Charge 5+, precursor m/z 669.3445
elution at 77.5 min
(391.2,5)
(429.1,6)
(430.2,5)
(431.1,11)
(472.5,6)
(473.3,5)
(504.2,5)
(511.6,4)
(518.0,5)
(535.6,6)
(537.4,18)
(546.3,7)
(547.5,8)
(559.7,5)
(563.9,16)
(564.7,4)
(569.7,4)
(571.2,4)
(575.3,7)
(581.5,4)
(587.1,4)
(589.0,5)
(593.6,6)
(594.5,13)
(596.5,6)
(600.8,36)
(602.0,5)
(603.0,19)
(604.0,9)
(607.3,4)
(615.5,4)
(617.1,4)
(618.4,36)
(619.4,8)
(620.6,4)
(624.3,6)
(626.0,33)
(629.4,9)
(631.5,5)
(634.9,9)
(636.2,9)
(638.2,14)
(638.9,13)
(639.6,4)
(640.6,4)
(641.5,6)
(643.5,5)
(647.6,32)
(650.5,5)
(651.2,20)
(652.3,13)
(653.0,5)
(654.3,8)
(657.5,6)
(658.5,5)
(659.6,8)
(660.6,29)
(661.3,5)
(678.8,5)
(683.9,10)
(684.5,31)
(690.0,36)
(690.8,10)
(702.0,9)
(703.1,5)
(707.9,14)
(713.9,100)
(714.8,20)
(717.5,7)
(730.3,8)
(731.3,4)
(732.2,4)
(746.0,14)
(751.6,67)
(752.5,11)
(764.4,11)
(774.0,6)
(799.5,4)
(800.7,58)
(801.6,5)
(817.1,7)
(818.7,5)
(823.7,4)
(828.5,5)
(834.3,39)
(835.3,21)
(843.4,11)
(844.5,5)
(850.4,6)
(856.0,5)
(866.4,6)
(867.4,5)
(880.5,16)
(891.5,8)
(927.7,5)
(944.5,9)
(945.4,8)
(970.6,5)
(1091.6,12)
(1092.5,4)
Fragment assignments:
891.5 → y16^2
618.4 → y17^3 +A
647.6 → y18^3 +S
690.0 → y19^3 +Q
713.9 → y20^3 +A
751.6 → y21^3 +I
800.7 → y22^3 +F
834.3 → y23^3 +T
730.3 → b6
843.4 → b7 +I
944.5 → b8 +T
1091.6 → b9 +F
603.0 → b10^2 +I
731.3 → b6 13C
844.5 → b7 13C
1092.5 → b9 13C
Shortlist:
1. KLTEEEITFIAQSAANYINLAHVHATENSK [0.99]
Formula: C147H232N40O49
Monoisotopic mass: 3341.6892 Da
Mass error: -0.9 ppm
Bond coverage: 9 of 29
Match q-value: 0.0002
Neutral mass: 3341.686 Da
Order not shown by the fragments: K1-E6, A15-K30

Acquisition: Digestion protease: trypsin. Fragmentation: CID. Expect fragment mass errors of up to 0.5 m/z.